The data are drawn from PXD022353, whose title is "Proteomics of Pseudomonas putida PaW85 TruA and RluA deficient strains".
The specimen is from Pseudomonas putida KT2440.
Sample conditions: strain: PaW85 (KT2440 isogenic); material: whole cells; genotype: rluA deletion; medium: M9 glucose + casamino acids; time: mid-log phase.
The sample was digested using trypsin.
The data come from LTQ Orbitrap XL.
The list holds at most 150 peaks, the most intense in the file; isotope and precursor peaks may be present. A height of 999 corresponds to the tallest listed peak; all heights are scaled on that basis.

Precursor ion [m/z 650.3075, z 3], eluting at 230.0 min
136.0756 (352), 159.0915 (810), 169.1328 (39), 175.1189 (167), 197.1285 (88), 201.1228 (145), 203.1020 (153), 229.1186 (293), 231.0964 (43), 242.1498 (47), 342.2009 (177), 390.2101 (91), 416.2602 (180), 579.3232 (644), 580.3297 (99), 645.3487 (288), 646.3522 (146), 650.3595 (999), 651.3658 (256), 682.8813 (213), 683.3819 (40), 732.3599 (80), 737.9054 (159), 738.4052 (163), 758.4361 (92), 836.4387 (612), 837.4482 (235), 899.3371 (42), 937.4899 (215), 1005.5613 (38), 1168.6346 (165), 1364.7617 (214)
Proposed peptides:
- TEQDFYDLTWAYLQR (confidence 0.99)
Calculated monoisotopic mass: 1947.9003 Da
Precursor mass error: +0.2 ppm
Bond coverage: 7 of 14
Protein match: Adenine deaminase (PP_0591, Q88QA3)
Organism: Pseudomonas putida
Observed mass: 1947.901 Da
Order taken from the database: T1-E2, Q3-D7, W10-A11, L13-Q14
Peak assignments:
| m/z | ion |
|---|---|
| 175.12 | y1 |
| 416.26 | y3 |
| 579.32 | y4 |
| 836.44 | y6 |
| 937.49 | y7 |
| 231.10 | b2 |
| 899.34 | b7 |
| 203.10 | a2 |
| 201.12 | int DL-CO |
| 229.12 | int DL |
| 242.15 | int LQ |
| 136.08 | immonium Y |
| 159.09 | immonium W |
| 580.33 | y4 isotope |
| 837.45 | y6 isotope |